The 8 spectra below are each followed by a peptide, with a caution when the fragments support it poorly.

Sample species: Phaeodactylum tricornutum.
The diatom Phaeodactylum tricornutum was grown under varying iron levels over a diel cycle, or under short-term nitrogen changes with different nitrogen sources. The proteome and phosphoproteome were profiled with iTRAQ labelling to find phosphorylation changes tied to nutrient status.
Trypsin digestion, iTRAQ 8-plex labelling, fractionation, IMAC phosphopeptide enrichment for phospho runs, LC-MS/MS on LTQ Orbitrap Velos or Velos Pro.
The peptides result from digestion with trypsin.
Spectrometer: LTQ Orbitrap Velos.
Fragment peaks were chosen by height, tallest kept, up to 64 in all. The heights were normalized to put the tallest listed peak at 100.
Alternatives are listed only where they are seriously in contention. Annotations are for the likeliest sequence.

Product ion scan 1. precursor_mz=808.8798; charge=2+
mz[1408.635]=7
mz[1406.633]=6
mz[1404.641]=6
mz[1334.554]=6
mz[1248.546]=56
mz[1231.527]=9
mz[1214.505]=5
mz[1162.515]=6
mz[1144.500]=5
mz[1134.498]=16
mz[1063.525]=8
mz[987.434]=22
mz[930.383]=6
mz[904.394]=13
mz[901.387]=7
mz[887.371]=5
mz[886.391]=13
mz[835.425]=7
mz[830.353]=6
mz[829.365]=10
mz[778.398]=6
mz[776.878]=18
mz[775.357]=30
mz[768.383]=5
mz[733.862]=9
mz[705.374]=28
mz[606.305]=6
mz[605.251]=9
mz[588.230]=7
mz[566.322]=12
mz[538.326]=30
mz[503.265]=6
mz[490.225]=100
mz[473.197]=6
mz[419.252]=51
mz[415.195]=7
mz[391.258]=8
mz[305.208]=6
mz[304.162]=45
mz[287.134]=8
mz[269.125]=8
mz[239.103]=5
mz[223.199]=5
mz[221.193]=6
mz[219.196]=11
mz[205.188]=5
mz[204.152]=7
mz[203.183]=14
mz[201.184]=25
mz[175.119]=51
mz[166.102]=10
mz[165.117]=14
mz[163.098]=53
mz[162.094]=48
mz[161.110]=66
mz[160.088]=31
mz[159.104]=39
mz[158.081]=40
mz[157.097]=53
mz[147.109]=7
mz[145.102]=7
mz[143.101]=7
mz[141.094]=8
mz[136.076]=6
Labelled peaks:
- y1+ +R, 175.119
- y2+ +E, 304.162
- y4+ +GE, 490.225
- y5+ +D, 605.251
- y7+ +GI, 775.357
- y8+ +E, 904.394
- b1+ +[iTRAQ8plex]-N, 419.252
- b2+ +F, 566.322
- y2-NH3+, 287.134
- y3-H2O+, 415.195
- y4-NH3+, 473.197
- y5-NH3+, 588.230
- y8-H2O+, 886.391
- y8-NH3+, 887.371
- y9-CH4SO+, 987.434
- y10-CH4SO+, 1134.498
- b4-CH4SO+, 778.398
- b5-CH4SO+, 835.425
- a1+, 391.258
- a2+, 538.326
- p-CH4SO++, 776.878
Assignment: [iTRAQ8plex]-NFM[Oxidation]EGIDGEER [firm, 99%]
Formula: C60[13C]7H105N18[15N]O25S | Theoretical neutral mass: 1615.7455 Da | Source protein: Acyl-coenzyme A oxidase (AOX1, B7FXZ0)

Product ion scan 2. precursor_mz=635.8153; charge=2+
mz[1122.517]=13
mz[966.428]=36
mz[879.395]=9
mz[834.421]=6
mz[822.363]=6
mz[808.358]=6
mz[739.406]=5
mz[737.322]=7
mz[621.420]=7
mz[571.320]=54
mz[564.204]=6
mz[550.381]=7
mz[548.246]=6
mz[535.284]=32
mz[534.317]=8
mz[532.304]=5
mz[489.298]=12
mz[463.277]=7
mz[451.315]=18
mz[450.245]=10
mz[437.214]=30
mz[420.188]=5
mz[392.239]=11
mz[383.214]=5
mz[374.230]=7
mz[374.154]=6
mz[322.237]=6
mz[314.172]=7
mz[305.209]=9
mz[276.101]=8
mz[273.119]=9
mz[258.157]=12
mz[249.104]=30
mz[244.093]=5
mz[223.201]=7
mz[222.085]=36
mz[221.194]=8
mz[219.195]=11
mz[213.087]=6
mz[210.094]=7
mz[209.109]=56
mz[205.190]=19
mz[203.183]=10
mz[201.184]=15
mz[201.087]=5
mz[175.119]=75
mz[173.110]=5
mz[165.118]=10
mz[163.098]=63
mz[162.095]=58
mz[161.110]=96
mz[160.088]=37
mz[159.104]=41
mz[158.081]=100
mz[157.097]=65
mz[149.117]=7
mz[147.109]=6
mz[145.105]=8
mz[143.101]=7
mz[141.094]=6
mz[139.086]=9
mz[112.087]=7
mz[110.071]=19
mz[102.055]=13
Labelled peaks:
- y1+ +R, 175.119
- y3+ +FD, 437.214
- y6+ +AND, 737.322
- y7+ +A, 808.358
- y8+ +A, 879.395
- b1+ +[iTRAQ8plex]-S, 392.239
- b2+ +A, 463.277
- b3+ +A, 534.317
- b6+ +AND, 834.421
- y2-NH3+, 273.119
- y3-NH3+, 420.188
- immonium R-NH3, 112.087
Assignment: [iTRAQ8plex]-SAAANDFDR [good, 90%]
Formula: C46[13C]7H83N16[15N]O19 | Theoretical neutral mass: 1269.6256 Da | Source protein: Pyrophosphate--fructose 6-phosphate 1-phosphotransferase (PHATRDRAFT_55126, B7GCG9)

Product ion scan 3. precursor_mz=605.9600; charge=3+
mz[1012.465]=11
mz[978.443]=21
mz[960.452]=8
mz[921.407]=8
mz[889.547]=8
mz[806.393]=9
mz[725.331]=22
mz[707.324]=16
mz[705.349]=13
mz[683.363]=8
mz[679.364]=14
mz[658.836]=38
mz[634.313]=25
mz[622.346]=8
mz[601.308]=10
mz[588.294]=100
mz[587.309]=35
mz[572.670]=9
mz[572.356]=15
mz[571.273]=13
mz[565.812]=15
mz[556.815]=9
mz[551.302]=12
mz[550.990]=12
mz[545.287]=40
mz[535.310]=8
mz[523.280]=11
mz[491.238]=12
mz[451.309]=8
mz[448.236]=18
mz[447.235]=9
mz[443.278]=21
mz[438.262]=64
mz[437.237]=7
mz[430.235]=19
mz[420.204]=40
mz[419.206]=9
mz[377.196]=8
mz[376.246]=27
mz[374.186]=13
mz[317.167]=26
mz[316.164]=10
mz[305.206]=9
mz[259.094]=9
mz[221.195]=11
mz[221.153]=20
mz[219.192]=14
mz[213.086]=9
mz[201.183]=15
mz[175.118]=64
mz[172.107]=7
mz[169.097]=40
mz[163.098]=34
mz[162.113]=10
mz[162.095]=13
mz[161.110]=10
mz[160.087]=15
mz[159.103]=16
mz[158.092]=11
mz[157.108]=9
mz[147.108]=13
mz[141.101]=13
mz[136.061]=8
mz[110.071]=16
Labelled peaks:
- y1+ +R, 175.118
- y5+, 634.313
- y6+ +A, 705.349
- y7+ +T, 806.393
- y8+ +D, 921.407
- y9+ +G, 978.443
- b1+ +[iTRAQ8plex]-A, 376.246
- b2+ +M[Oxidation], 523.280
- b4+ +DS, 725.331
- y1-H2O+, 157.108
- y1-NH3+, 158.092
- b4-H2O+, 707.324
Assignment: [iTRAQ8plex]-AM[Oxidation]DSLGDTATTEQR [firm, 99%]
Formula: C65[13C]7H122N21[15N]O30S | Theoretical neutral mass: 1814.8623 Da | Source protein: Tryptophan synthase (PHATRDRAFT_41702, B7FQI2)

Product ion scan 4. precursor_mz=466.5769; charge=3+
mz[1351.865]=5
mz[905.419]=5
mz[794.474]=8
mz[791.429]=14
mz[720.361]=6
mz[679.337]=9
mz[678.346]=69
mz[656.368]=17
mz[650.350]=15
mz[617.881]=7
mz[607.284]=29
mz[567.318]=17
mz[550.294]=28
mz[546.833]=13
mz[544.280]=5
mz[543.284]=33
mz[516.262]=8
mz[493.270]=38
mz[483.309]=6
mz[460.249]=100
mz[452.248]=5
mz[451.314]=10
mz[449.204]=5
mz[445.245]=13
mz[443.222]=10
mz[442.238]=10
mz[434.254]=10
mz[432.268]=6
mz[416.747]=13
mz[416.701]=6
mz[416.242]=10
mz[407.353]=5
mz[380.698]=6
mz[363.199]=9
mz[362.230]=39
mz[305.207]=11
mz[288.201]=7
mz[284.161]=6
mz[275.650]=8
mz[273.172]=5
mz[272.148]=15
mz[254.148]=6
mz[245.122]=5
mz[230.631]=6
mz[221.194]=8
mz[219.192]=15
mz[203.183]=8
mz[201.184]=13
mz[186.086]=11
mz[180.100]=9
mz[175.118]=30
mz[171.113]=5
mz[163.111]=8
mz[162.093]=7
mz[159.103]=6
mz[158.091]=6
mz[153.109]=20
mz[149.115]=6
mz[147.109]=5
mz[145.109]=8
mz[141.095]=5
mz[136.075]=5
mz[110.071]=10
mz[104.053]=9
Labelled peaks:
- y1+ +R, 175.118
- y3+ +TS, 363.199
- y4+ +P, 460.249
- y4++, 230.631
- y5+ +M[Oxidation], 607.284
- y6+ +I, 720.361
- b1+ +[iTRAQ8plex]-G, 362.230
- b2+ +M, 493.270
- b3+ +G, 550.294
- b4+ +Q, 678.346
- b5+ +I, 791.429
- y1-NH3+, 158.091
- y2-NH3+, 245.122
- y4-H2O+, 442.238
- y4-NH3+, 443.222
- y5-CH4SO+, 543.284
- y6-CH4SO+, 656.368
- p-CH4SO+++, 445.245
- internal GQ, 186.086
- immonium M, 104.053
Assignment: [iTRAQ8plex]-GMGQIM[Oxidation]PTSR [firm, 99%]
Formula: C50[13C]7H100N17[15N]O18S2 | Theoretical neutral mass: 1396.7110 Da | Source protein: Tr-type G domain-containing protein (PTTT1_LOCUS10886, A0A8J9X1A3)

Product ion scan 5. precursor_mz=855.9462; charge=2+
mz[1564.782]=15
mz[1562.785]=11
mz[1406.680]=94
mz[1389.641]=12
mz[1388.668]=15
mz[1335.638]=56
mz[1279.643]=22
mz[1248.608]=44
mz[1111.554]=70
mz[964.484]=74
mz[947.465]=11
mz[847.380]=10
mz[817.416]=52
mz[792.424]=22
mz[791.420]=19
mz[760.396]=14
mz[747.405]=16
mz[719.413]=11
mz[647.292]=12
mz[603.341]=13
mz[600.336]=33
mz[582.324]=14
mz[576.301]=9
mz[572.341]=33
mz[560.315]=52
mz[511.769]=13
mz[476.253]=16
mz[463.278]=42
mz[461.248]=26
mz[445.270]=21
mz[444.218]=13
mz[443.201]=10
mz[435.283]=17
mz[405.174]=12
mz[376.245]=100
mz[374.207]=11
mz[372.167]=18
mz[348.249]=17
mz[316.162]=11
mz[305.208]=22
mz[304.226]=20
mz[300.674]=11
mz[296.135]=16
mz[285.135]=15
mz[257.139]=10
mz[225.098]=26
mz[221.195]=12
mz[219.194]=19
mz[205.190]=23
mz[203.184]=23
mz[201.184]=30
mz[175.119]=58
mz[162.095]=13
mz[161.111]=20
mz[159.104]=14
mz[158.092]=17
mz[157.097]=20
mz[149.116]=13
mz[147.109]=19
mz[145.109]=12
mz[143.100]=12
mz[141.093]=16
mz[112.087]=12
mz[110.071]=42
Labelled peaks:
- y1+ +R, 175.119
- y5+, 461.248
- y6+ +V, 560.315
- y8+ +AE, 760.396
- y9+ +G, 817.416
- y10+ +F, 964.484
- y11+ +F, 1111.554
- y12+ +H, 1248.608
- y13+ +S, 1335.638
- b1+ +[iTRAQ8plex]-A, 376.245
- b2+ +S, 463.278
- b3+ +H, 600.336
- b4+ +F, 747.405
- b7++ +FGA, 511.769
- b8++ +E, 576.301
- y1-NH3+, 158.092
- y3-NH3+, 316.162
- y5-NH3+, 444.218
- y10-NH3+, 947.465
- b2-H2O+, 445.270
- b3-H2O+, 582.324
- a1+, 348.249
- a2+, 435.283
- a3+, 572.341
- a4+, 719.413
- internal VG, 157.097
- internal SH, 225.098
- internal HF-CO, 257.139
- internal HF, 285.135
- internal SHF, 372.167
- internal FGAE, 405.174
- immonium H, 110.071
- immonium R-NH3, 112.087
Assignment: [iTRAQ8plex]-ASHFFGAEVGAGTR [firm, 99%]
Formula: C69[13C]7H115N22[15N]O22 | Theoretical neutral mass: 1709.8792 Da | Source protein: Oxidoreductase (PHATRDRAFT_17487, B7FPF9)

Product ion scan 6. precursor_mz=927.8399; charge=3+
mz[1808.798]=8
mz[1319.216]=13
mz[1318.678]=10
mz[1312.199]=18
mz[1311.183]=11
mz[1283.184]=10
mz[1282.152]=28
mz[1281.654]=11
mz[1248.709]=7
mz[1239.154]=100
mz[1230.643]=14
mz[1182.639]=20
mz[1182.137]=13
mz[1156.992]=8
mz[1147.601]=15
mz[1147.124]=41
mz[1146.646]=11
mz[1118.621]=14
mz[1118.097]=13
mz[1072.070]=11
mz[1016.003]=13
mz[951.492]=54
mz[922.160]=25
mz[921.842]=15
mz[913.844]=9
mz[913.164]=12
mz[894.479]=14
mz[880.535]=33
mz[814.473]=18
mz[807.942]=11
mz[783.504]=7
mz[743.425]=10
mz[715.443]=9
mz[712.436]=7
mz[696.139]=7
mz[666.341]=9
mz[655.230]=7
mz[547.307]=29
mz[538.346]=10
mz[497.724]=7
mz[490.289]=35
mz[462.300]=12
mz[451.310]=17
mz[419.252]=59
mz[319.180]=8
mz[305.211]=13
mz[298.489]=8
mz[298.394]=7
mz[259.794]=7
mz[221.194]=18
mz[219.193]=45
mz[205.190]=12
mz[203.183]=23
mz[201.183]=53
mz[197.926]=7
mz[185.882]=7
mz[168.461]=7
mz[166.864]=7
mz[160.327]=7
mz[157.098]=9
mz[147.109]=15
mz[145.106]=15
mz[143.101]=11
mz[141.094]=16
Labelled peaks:
- y1+ +K[iTRAQ8plex], 451.310
- y2+ +S, 538.346
- y6+, 880.535
- y19++, 1118.097
- y21++ +AG, 1182.137
- b1+ +[iTRAQ8plex]-N, 419.252
- b2+ +A, 490.289
- b3+ +G, 547.307
- b5+ +PV, 743.425
- b6+ +A, 814.473
- b13++, 807.942
- b16++ +GDD, 951.492
- b19++ +GAL, 1072.070
- a2+, 462.300
- p-H2O+++, 921.842
- p-NH3+++, 922.160
- whole tag, 305.211
- y21++ 13C, 1182.639
Assignment: [iTRAQ8plex]-NAGPVAVTIETTRGDDGALTSK[iTRAQ8plex] [good, 90%]
Formula: C104[13C]14H201N33[15N]2O41 | Theoretical neutral mass: 2780.5130 Da | Source protein: Uncharacterized protein (PHATRDRAFT_50236, B7GDE6)

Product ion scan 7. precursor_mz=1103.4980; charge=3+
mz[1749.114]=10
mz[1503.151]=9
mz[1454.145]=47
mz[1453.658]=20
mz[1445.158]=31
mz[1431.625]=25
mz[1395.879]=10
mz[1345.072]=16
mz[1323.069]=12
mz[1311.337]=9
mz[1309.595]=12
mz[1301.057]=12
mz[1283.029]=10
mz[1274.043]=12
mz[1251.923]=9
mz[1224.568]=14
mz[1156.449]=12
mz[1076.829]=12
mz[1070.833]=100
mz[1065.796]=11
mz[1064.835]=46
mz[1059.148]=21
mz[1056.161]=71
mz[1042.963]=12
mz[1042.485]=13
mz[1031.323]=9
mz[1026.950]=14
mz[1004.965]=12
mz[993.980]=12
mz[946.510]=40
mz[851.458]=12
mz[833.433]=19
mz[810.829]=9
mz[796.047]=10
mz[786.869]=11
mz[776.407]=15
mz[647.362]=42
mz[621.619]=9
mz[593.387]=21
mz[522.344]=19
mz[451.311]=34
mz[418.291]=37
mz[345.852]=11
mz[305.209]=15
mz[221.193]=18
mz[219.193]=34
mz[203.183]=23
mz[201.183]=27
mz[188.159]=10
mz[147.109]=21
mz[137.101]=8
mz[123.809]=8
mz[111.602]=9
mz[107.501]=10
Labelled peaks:
- y1+ +K[iTRAQ8plex], 451.311
- y2+ +A, 522.344
- y3+ +A, 593.387
- y5+ +EE, 851.458
- y8+ +DEE, 1224.568
- b1+ +[iTRAQ8plex]-L, 418.291
- b3+ +ND, 647.362
- b4+ +E, 776.407
- b5+ +G, 833.433
- b6+ +I, 946.510
- b15++, 1042.963
- y15-H3PO4++, 1026.950
- y20-NH3++, 1323.069
- b15-H3PO4++, 993.980
- b17-NH3++, 1156.449
- b21-H3PO4++, 1345.072
- p-H3PO4+++, 1070.833
- whole tag, 305.209
Assignment: [iTRAQ8plex]-LNDEGIPDREETS[Phospho]EDDEEEEAAK[iTRAQ8plex] [tentative, 60%] / [iTRAQ8plex]-LNDEGIPDREET[Phospho]SEDDEEEEAAK[iTRAQ8plex] [speculative, 30%]
Source protein: Uncharacterized protein (PTTT1_LOCUS11819, A0A8J9S1M2)

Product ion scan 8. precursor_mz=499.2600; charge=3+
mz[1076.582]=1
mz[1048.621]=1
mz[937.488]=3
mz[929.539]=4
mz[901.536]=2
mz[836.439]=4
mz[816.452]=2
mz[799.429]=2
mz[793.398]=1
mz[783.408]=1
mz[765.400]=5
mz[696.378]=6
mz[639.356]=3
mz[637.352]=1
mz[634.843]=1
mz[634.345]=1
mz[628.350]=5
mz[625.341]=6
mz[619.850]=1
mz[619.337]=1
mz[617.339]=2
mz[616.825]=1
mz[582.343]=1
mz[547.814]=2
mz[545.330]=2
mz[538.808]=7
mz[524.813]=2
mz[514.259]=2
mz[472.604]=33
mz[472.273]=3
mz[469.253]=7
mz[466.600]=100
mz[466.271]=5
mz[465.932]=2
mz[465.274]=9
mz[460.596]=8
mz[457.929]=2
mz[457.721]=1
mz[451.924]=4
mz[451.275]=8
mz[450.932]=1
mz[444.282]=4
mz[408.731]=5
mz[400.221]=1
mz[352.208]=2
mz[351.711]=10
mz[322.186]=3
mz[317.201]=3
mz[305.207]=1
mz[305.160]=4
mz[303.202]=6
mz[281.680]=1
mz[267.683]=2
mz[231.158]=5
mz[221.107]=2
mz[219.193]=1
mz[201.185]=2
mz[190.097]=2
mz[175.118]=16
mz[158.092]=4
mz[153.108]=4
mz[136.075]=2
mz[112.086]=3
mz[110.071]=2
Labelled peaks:
- y1+ +R, 175.118
- y2+ +F, 322.186
- y3+ +F, 469.253
- y4+ +L, 582.343
- y5+ +G, 639.356
- y6+ +G, 696.378
- b1++ +[iTRAQ8plex]-R, 231.158
- b2++ +T, 281.680
- b3++ +A, 317.201
- b6++ +S[Phospho]GG, 457.721
- b7++ +L, 514.259
- y1-NH3+, 158.092
- y2-NH3+, 305.160
- y7-H3PO4+, 765.400
- y8-H3PO4+, 836.439
- y9-H3PO4+, 937.488
- b2-NH3+, 545.330
- b4-H3PO4++, 351.711
- b6-H3PO4+, 816.452
- b6-H3PO4++, 408.731
- b7-H3PO4+, 929.539
- b7-H3PO4++, 465.274
- b8-H3PO4++, 538.808
- p-H3PO4+++, 466.600
- immonium R-NH3, 112.086
Assignment: [iTRAQ8plex]-RTAS[Phospho]GGLFFR [firm, 99%]
Formula: C57[13C]7H103N19[15N]O19P | Theoretical neutral mass: 1494.7651 Da | Source protein: Uncharacterized protein (PTTT1_LOCUS49223, A0A8J9SIF8)